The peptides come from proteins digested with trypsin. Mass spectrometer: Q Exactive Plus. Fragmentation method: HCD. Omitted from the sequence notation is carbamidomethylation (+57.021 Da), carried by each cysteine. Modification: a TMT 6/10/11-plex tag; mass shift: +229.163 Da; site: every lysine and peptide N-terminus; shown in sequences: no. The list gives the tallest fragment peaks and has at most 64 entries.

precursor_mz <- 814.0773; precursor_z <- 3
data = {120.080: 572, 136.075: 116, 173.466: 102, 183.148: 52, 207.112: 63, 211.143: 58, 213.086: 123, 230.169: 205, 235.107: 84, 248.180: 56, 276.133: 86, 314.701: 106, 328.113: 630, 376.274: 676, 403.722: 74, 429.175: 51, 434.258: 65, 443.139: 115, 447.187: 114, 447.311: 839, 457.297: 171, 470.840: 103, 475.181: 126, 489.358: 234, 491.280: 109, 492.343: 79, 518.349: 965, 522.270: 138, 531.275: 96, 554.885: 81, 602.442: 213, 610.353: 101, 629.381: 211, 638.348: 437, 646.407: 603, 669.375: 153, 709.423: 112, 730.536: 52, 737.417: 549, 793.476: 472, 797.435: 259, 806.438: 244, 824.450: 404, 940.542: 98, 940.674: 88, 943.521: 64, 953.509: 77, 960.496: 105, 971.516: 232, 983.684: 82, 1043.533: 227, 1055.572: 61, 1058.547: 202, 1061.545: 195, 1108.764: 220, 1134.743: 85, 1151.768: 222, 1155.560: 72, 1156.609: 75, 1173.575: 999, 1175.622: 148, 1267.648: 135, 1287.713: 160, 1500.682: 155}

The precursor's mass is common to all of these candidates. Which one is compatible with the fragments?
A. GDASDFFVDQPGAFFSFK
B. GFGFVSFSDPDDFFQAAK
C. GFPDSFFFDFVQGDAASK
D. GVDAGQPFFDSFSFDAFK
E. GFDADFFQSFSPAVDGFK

The answer is GFGFVSFSDPDDFFQAAK, option B.

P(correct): 0.99
Annotated peaks: y1 376.274; y2 447.311; y3 518.349; y4 646.407; y5 793.476; y6 940.542; y7 1055.572; y9 1267.648; b2 434.258; b3 491.280; b4 638.348; b5 737.417; b6 824.450; b7 971.516; b8 1058.547; b9 1173.575; b12 1500.682; y4-NH3 629.381; b6-H2O 806.438; b7-H2O 953.509; b9-H2O 1155.560; a4 610.353; a5 709.423; a7 943.521; internal-SF-CO 207.112; internal-DP 213.086; internal-SF 235.107; internal-FQ 276.133; internal-DPD 328.113; internal-DPDD 443.139; internal-FSDP 447.187; internal-PDDF 475.181; Imm-F 120.080; tag ion 230.169